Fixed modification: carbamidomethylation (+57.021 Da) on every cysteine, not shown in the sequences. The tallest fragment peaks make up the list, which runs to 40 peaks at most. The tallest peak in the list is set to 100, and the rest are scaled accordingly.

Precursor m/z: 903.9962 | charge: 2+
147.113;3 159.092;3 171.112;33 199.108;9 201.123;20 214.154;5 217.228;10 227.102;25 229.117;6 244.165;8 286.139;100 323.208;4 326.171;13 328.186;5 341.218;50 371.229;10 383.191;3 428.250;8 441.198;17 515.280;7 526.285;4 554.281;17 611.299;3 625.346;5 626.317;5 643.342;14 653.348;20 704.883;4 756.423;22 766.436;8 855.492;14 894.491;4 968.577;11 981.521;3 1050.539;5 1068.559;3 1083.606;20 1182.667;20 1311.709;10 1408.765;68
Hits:
* GLDIPEVDLVIQSSPPK [0.99]
PTMs: none | Molecular formula: C81H135N19O27 | Theoretical neutral mass: 1805.9775 Da | Mass error: +0.2 ppm | Cleavages seen: 15 of 16 | Organism: Homo sapiens
Ions assigned: 147.113 [y1] | 171.112 [b2] | 199.108 [int(PE-CO)] | 201.123 [int(LD-CO)] | 227.102 [int(PE)] | 229.117 [int(LD)] | 244.165 [y2] | 286.139 [b3] | 323.208 [y3-H2O] | 326.171 [int(DIP)] | 328.186 [int(VDL)] | 341.218 [y3] | 428.250 [y4] | 441.198 [int(PEVD)] | 515.280 [y5] | 554.281 [int(PEVDL)] | 626.317 [y6-NH3] | 643.342 [y6] | 653.348 [int(PEVDLV)] | 704.883 [y13 2+] | 756.423 [y7] | 855.492 [y8] | 968.577 [y9] | 1083.606 [y10] | 1182.667 [y11] | 1311.709 [y12] | 1408.765 [y13]

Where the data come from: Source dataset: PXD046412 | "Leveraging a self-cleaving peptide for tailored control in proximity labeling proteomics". Species sampled: Homo sapiens. Recorded for this sample: material: cells; extract: streptavidin pull-down of biotinylated proteins. The peptides come from proteins digested with trypsin. MS used: Q Exactive HF. Note that fragments of known charge are reported as if singly charged.